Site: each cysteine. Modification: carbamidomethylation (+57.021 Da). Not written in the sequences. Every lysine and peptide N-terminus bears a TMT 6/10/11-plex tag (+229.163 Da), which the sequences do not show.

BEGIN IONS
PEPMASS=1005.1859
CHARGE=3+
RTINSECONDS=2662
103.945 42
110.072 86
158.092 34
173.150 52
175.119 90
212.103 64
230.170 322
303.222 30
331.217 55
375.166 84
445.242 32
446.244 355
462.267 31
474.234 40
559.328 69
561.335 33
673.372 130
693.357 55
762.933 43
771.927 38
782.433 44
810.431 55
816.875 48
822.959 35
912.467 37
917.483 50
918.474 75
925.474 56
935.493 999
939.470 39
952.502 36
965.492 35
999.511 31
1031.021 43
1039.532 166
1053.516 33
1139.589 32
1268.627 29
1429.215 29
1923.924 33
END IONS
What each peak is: no ion series assigned
ID: unidentified

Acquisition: Species: Mus musculus. Conditions of this sample: strain: C57BL/6 background; material: tibialis anterior muscle; health: mixed: healthy and Duchenne muscular dystrophy models; multiplexed genotypes: wild type, mdx, mdx52 (3 mice each); fraction: IEF fraction 51. For digestion, trypsin was used. Fragment spectra were generated by HCD and measured on Q Exactive.